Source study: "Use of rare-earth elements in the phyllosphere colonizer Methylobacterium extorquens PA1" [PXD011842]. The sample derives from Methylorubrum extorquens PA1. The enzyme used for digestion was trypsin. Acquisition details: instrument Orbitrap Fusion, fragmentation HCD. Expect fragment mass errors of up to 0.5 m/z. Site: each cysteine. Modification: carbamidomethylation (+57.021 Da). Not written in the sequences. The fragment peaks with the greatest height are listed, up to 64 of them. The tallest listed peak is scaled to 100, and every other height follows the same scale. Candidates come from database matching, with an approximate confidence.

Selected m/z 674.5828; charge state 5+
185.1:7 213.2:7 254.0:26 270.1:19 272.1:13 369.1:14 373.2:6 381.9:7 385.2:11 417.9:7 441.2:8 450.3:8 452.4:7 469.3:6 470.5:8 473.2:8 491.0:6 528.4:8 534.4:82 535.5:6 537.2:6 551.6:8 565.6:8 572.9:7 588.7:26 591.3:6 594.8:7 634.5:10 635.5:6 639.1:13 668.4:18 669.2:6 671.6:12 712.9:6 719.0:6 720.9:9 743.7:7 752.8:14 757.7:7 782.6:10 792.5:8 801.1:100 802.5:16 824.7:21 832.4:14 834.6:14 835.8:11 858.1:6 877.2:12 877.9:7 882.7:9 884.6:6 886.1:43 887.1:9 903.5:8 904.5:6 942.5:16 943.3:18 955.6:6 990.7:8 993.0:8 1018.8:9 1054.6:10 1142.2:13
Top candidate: GTLLPRPGILPGDVVLGLPSSGVHSN[+0.9840]GFSLVRR, probability 0.80 or something unlisted, probability 0.20
Identified fragments:
185.1 7 unknown
213.2 7 unknown
254.0 26 b3-H2O
270.1 19 unknown
272.1 13 b3
369.1 14 unknown
373.2 6 unknown
381.9 7 unknown
385.2 11 b4
417.9 7 y7++
441.2 8 unknown
450.3 8 unknown
452.4 7 unknown
469.3 6 unknown
470.5 8 unknown
473.2 8 unknown
491.0 6 unknown
528.4 8 unknown
534.4 82 unknown
535.5 6 unknown
537.2 6 unknown
551.6 8 unknown
565.6 8 unknown
572.9 7 unknown
588.7 26 unknown
591.3 6 unknown
594.8 7 unknown
634.5 10 unknown
635.5 6 unknown
639.1 13 unknown
668.4 18 unknown
669.2 6 unknown
671.6 12 unknown
712.9 6 unknown
719.0 6 unknown
720.9 9 unknown
743.7 7 unknown
752.8 14 unknown
757.7 7 unknown
782.6 10 unknown
792.5 8 b8
801.1 100 y15++
802.5 16 unknown
824.7 21 unknown
832.4 14 unknown
834.6 14 y7
835.8 11 unknown
858.1 6 unknown
877.2 12 unknown
877.9 7 unknown
882.7 9 unknown
884.6 6 unknown
886.1 43 y17++
887.1 9 unknown
903.5 8 unknown
904.5 6 unknown
942.5 16 y18++
943.3 18 unknown
955.6 6 unknown
990.7 8 unknown
993.0 8 unknown
1018.8 9 b10
1054.6 10 unknown
1142.2 13 unknown